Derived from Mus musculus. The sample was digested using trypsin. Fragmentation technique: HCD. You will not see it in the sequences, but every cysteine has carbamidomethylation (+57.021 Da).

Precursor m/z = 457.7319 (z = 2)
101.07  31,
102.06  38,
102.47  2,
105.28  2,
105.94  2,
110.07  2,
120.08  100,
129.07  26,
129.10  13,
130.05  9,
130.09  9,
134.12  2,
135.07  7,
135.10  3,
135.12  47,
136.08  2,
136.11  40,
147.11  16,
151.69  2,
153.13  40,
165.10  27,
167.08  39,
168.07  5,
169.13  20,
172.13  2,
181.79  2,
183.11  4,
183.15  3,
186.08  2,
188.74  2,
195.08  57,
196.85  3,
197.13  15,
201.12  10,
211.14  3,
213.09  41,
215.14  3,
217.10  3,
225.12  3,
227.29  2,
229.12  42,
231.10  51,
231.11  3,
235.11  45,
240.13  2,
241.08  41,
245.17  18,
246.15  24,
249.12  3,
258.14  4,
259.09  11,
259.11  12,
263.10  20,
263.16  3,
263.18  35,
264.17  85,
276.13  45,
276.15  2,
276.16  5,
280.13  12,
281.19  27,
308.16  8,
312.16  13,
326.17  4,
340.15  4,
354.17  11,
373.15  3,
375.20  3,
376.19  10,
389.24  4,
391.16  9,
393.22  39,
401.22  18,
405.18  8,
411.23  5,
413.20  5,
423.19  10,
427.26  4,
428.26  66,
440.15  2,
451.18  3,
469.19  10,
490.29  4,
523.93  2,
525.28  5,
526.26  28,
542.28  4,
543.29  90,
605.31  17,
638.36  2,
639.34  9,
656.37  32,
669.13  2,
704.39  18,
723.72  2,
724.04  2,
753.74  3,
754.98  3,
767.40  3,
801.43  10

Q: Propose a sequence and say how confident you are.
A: EELDFQK(+6.02) (very high)

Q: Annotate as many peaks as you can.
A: 101.07 [imm. Q], 102.06 [a1], 120.08 [imm. F], 135.12 [y1-H2O], 136.11 [y1-NH3], 153.13 [y1], 201.12 [int. LD-CO], 229.12 [int. LD], 231.10 [a2], 235.11 [int. DF-CO], 241.08 [b2-H2O], 259.09 [b2], 263.10 [int. DF], 263.18 [y2-H2O], 264.17 [y2-NH3], 276.13 [int. FQ], 281.19 [y2], 354.17 [b3-H2O], 376.19 [int. LDF], 391.16 [int. DFQ], 411.23 [y3-NH3], 428.26 [y3], 469.19 [b4-H2O], 525.28 [y4-H2O], 526.26 [y4-NH3], 543.29 [y4], 638.36 [y5-H2O], 639.34 [y5-NH3], 656.37 [y5], 767.40 [y6-H2O]